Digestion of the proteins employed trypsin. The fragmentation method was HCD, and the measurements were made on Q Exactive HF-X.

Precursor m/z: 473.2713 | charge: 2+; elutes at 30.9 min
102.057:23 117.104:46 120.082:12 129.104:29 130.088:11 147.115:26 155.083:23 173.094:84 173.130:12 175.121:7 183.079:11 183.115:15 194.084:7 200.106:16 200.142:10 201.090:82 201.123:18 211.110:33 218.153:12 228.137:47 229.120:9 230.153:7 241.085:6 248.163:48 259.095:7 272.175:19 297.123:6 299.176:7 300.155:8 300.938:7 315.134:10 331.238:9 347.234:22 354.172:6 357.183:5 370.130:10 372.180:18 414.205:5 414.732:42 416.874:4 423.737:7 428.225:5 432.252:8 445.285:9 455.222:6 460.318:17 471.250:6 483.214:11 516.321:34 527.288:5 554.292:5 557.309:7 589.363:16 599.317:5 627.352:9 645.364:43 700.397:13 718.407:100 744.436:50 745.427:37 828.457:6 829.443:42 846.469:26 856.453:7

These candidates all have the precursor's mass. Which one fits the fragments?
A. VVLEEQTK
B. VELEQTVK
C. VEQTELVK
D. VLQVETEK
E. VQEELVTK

E: VQEELVTK.

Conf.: almost certain
Interpreted peaks: 102.057 [imm E] | 129.104 [y1-H2O] | 130.088 [y1-NH3] | 147.115 [y1] | 200.142 [a2] | 211.110 [b2-NH3] | 228.137 [b2] | 230.153 [y2-H2O] | 248.163 [y2] | 347.234 [y3] | 354.172 [internal-EEL-H2O] | 357.183 [b3] | 372.180 [internal-EEL] | 414.732 [y7-H2O++] | 423.737 [y7++] | 460.318 [y4] | 471.250 [internal-EELV] | 589.363 [y5] | 599.317 [b5] | 700.397 [y6-H2O] | 718.407 [y6] | 828.457 [y7-H2O] | 829.443 [y7-NH3] | 846.469 [y7]
Another precursor seems to contribute: AEVEANLAK (2+), giving 201.090 [b2] | 218.153 [y2] | 331.238 [y3] | 445.285 [y4] | 516.321 [y5] | 645.364 [y6] | 744.436 [y7]